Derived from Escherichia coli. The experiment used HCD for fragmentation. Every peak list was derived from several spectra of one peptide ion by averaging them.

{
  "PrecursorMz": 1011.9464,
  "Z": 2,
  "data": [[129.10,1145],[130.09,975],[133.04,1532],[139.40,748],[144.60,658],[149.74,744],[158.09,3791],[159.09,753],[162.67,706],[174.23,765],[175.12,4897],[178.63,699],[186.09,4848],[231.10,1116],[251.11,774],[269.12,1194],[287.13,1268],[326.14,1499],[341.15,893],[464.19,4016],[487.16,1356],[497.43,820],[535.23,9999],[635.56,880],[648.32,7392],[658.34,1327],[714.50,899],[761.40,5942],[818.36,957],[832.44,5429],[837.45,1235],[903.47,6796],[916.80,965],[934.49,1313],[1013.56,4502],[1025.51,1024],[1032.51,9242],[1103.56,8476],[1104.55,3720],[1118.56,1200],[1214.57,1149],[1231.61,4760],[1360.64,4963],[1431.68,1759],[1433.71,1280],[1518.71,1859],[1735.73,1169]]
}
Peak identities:
133.04: imm. C(cam)
158.09: y1-NH3
175.12: y1
287.13: y2-NH3
464.19: y3
487.16: b5-H2O
535.23: y4
648.32: y5
761.40: y6
832.44: y7
903.47: y8
1032.51: y9
1103.56: y10
1104.55: y10 isotope
1214.57: y11-NH3
1231.61: y11
1360.64: y12
1431.68: y13
1518.71: y14
1735.73: y16
First choice: N(deam)ATGC(cam)SAEQAEAALIAC(cam)ER (99%)
Modified residues: deamidation on N1, carbamidomethylation on C5 and carbamidomethylation on C17
Formula: C79H131N25O33S2
Intensity explained: 73%
Protein match: N-acetylmuramic acid 6-phosphate etherase (murQ, P76535)
Species: Escherichia coli
Residues the ladder does not order: N1-T3, G4-C5, C17-E18